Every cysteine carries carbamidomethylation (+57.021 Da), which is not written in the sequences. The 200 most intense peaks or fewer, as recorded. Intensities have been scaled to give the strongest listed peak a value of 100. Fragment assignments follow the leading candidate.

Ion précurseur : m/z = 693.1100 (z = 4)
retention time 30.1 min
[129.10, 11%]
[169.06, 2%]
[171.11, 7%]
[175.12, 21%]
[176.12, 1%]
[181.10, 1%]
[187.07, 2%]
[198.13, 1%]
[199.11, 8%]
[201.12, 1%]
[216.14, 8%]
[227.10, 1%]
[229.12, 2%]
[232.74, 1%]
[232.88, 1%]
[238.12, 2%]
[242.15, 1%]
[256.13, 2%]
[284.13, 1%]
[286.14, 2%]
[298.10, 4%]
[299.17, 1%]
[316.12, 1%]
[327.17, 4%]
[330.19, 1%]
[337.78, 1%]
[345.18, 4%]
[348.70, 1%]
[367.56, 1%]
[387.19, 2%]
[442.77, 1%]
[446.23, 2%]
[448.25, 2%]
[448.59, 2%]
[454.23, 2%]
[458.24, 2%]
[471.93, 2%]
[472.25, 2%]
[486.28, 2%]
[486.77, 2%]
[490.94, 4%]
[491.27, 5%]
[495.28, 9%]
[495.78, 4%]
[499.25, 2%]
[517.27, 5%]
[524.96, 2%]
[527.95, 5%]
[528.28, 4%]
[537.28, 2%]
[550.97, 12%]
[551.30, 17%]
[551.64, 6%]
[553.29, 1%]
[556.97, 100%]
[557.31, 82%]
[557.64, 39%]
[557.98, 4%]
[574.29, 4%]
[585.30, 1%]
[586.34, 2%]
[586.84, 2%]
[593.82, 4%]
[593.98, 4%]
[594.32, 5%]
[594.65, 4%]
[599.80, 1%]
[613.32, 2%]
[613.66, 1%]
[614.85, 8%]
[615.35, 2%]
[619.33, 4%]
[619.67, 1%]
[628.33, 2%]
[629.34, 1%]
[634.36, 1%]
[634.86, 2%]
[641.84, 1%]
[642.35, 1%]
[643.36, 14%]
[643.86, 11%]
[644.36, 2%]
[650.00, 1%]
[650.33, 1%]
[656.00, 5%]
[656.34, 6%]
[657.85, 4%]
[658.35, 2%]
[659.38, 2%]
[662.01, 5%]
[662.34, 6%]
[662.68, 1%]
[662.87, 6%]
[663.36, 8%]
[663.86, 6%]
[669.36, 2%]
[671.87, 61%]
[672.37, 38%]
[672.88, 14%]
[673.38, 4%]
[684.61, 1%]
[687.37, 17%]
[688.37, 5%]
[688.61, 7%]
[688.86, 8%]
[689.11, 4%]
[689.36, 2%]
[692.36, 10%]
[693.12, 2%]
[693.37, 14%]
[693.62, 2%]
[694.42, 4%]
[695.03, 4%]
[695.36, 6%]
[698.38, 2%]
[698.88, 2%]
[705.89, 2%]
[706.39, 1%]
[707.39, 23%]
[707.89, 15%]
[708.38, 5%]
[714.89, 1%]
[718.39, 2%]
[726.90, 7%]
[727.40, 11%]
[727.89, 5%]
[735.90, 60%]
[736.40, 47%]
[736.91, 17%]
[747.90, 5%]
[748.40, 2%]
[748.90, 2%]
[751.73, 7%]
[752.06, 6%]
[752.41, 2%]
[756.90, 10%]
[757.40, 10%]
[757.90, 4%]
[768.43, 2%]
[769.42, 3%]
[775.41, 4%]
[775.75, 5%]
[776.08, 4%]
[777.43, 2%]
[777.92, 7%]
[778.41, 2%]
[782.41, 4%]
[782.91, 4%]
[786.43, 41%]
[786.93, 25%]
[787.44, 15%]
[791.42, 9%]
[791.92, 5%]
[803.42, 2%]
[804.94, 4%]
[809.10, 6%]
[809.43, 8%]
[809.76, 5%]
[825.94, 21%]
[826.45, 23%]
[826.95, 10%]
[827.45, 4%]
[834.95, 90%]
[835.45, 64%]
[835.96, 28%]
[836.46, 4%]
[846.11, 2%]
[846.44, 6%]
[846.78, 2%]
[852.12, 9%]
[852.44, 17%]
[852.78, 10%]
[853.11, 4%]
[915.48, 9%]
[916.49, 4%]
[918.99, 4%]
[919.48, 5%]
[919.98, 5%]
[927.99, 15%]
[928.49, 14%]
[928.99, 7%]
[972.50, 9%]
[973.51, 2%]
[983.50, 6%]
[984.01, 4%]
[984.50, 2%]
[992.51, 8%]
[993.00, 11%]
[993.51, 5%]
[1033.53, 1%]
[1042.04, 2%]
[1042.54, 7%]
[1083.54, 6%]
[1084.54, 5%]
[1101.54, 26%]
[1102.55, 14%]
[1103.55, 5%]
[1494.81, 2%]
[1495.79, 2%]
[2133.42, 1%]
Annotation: 556.97 is y18+++, 834.95 is y18++, 557.31 is y18+++ isotope, 835.45 is y18++ isotope, 671.87 is y14++, 735.90 is y16++, 736.40 is y16++ isotope, 557.64 is y18+++ 2nd isotope, 672.37 is y14++ isotope, 835.96 is y18++ 2nd isotope, 1101.54 is b11+, 826.45 is y18-H2O++ isotope, 707.39 is y15++, 825.94 is y18-H2O++, 175.12 is y1+, 852.44 is y27+++ isotope, 736.91 is y16++ 2nd isotope, 687.37 is b7+, 707.89 is y15++ isotope, 927.99 is y20++, 928.49 is y20++ isotope, 672.88 is y14++ 2nd isotope, 643.36 is y13++, 1102.55 is b11+ isotope, 727.40 is y16-NH3++, 993.00 is y21++ isotope, 643.86 is y13++ isotope, 826.95 is y18-H2O++ 2nd isotope, 852.78 is y27+++ 2nd isotope, 972.50 is b10+, 915.48 is b9+, 852.12 is y27+++, 216.14 is b2+, 992.51 is y21++, 614.85 is y12++, 663.36 is y14-NH3++, 688.86 is precursor-NH3++++, 809.43 is y26+++ isotope, 199.11 is b2-NH3+, 777.92 is y17-NH3++, 171.11 is int(GL), 928.99 is y20++ 2nd isotope, 726.90 is y16-H2O++, 688.61 is precursor-H2O++++, 751.73 is y24+++, 662.34 is y21+++ isotope, 983.50 is y21-H2O++, 662.87 is y14-H2O++, 695.36 is y22+++ isotope, 752.06 is y24+++ isotope, 1083.54 is b11-H2O+, 663.86 is y14-NH3++ isotope, 809.10 is y26+++, 919.48 is y20-NH3++, 809.76 is y26+++ 2nd isotope, 775.75 is y25+++ isotope, 662.01 is y21+++, 688.37 is b7+ isotope, 517.27 is b5+, 919.98 is y20-NH3++ isotope, 993.51 is y21++ 2nd isotope, 727.89 is y16-NH3++ isotope, 491.27 is y16+++ isotope, 1103.55 is b11+ 2nd isotope, 1084.54 is b11-H2O+ isotope, 827.45 is y18-H2O++ 3rd isotope, 345.18 is b3+, 689.11 is precursor-NH3++++ isotope, 775.41 is y25+++, 984.01 is y21-H2O++ isotope, 695.03 is y22+++, 490.94 is y16+++, 557.98 is y18+++ 3rd isotope, 327.17 is b3-H2O+, 836.46 is y18++ 3rd isotope, 298.10 is int(EGE-H2O), 673.38 is y14++ 3rd isotope, 776.08 is y25+++ 2nd isotope, 574.29 is b6+, 918.99 is y20-H2O++, 853.11 is y27+++ 3rd isotope, 286.14 is int(VEG), 1042.04 is y22++, 689.36 is precursor-NH3++++ 2nd isotope, 448.59 is y14+++ isotope, 644.36 is y13++ 2nd isotope, 229.12 is int(VE), 471.93 is y15+++, 669.36 is b7-H2O+, 499.25 is b5-H2O+, 698.38 is y15-H2O++, 486.28 is y9++, 169.06 is int(EG-H2O), 448.25 is y14+++, 777.43 is y17-H2O++, 634.86 is y13-H2O++ isotope, 768.43 is b8-H2O+, 586.84 is y11++ isotope, 446.23 is b4+, 586.34 is y11++, 256.13 is int(PTG), 187.07 is int(EG), 615.35 is y12++ isotope, 659.38 is a7+, 778.41 is y17-NH3++ isotope, 238.12 is int(PTG-H2O), 973.51 is b10+ isotope, 693.12 is precursor++++, 698.88 is y15-H2O++ isotope, 1033.53 is y22-NH3++, 662.68 is y21+++ 2nd isotope, 316.12 is int(EGE), 634.36 is y13-H2O++, 227.10 is int(EP), 599.80 is b12++, 442.77 is y8++, 242.15 is int(AGL), 198.13 is b2-H2O+, 284.13 is int(GEP), 201.12 is int(SL), 176.12 is y1+ isotope
Best match: SKETAGLVEGEPTGAGGGSLSASRAPARR (0.90)
Formula: C113H193N39O42; Precursor error: -2.0 ppm; Matched intensity: 78%; Measured neutral mass: 2768.411 Da

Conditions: The sample is from Homo sapiens. Proteolysis was carried out with trypsin. Peptide fragmentation: HCD.